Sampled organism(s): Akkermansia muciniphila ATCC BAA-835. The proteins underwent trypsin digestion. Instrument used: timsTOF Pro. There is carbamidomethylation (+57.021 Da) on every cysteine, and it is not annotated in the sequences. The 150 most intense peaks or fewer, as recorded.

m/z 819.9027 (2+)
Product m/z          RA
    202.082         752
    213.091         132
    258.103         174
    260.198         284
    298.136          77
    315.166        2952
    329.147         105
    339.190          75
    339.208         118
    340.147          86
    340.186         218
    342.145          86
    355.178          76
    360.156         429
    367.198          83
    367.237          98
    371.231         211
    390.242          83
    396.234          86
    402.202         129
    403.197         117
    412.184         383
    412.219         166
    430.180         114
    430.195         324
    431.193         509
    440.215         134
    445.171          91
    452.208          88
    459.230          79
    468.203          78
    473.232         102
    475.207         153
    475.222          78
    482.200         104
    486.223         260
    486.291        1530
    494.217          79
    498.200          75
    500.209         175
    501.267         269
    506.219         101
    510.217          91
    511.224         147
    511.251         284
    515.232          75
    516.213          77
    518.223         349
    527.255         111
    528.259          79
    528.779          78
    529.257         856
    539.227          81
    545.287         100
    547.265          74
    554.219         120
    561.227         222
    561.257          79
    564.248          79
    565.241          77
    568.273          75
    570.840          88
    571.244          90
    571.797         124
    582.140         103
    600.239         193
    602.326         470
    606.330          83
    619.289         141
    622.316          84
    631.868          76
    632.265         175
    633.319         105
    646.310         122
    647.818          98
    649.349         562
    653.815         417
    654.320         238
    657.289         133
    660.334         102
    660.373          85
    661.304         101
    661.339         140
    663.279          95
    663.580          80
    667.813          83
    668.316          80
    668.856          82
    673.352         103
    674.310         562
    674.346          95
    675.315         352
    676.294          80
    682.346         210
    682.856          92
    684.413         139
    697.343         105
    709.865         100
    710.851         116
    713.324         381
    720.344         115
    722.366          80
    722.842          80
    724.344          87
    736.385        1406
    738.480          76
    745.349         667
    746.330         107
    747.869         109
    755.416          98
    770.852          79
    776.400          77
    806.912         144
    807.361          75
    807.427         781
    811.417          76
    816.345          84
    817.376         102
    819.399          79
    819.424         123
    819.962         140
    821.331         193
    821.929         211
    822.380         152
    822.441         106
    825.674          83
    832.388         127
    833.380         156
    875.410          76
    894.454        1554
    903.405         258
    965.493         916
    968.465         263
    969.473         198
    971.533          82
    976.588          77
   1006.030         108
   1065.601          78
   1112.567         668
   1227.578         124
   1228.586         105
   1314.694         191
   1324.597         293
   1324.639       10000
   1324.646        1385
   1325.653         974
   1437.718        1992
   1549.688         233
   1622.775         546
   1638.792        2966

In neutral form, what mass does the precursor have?
With 1.00728 as the proton mass, (m/z − 1.00728) × 2 = 1637.791 Da.

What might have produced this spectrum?
SNIPDFASASYPEIK
Reliability: confident, 99%
Next best: none found

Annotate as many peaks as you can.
[(1324.639, "y12"), (1638.792, "precursor"), (315.166, "b3"), (1437.718, "y13"), (894.454, "y8"), (486.291, "y4"), (736.385, "y6"), (1325.653, "y12 isotope"), (965.493, "y9"), (807.427, "y7"), (202.082, "b2"), (1112.567, "y10"), (745.349, "b7"), (649.349, "y5"), (674.310, "b6"), (431.193, "int. PDFA"), (360.156, "int. PDF"), (653.815, "y12-H2O²⁺"), (675.315, "b6 isotope"), (518.223, "int. PDFAS"), (260.198, "y2"), (903.405, "b9"), (654.320, "y12-H2O²⁺ isotope"), (340.186, "int. PEI"), (371.231, "y3-H2O"), (412.219, "b4"), (440.215, "int. NIPD"), (657.289, "b6-NH3"), (832.388, "b8"), (1227.578, "y11"), (710.851, "y13-NH3²⁺"), (527.255, "b5"), (1228.586, "y11 isotope"), (510.217, "b5-NH3"), (528.259, "b5 isotope"), (298.136, "b3-NH3"), (776.400, "y14²⁺")]

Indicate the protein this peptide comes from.
methylmalonyl-CoA mutase (Amuc_1983, B2UNS8), residues 2 to 16.

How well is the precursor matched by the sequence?
The calculated m/z equals 819.9041; accordingly, the error equals -1.7 ppm.

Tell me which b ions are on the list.
b2, b3, b4, b5, b6, b7, b8 and b9.

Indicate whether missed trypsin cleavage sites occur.
None present.